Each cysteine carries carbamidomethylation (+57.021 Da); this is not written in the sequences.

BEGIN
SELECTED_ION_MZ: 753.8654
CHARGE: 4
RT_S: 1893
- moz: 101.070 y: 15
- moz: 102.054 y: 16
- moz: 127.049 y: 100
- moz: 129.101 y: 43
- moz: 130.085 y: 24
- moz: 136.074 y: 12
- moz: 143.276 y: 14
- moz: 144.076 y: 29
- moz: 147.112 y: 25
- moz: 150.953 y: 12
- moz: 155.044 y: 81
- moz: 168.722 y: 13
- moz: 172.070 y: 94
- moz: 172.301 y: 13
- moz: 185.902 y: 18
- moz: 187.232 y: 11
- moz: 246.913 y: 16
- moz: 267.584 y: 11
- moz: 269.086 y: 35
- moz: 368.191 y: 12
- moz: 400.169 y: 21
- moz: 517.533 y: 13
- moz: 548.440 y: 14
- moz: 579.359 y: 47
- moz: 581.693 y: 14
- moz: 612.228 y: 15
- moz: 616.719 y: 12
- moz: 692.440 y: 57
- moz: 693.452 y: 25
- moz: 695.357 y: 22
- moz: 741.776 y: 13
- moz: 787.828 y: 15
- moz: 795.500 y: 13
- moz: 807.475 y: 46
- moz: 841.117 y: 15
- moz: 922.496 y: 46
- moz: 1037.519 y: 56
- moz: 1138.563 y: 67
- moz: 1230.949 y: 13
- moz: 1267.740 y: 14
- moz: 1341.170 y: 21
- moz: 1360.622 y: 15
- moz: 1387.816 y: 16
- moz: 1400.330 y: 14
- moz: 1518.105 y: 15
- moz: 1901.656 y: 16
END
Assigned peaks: 147.112 = y1 +K | 579.359 = y4 +LRY | 692.440 = y5 +L | 807.475 = y6 +D | 922.496 = y7 +D | 1037.519 = y8 +D | 1138.563 = y9 +T | 172.070 = b2 +GN | 129.101 = y1-H2O | 130.085 = y1-NH3 | 155.044 = b2-NH3 | 269.086 = b3-NH3 | 144.076 = a2 | 101.070 = immonium Q | 102.054 = immonium E | 136.074 = immonium Y
Possible identities:
- GNNESYHYARRQFHLTDDDLLRYK picked at isotope +1, probability 0.40
- GNNESYHYARRQ[Deamidated]FHLTDDDLLRYK, probability 0.25
- GNN[Deamidated]ESYHYARRQFHLTDDDLLRYK, probability 0.20
Taxon: Homo sapiens

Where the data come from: Biological source: Homo sapiens. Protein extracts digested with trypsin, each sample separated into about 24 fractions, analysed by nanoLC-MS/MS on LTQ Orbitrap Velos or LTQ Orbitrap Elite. Digestion protease: trypsin. Fragmentation was carried out by HCD.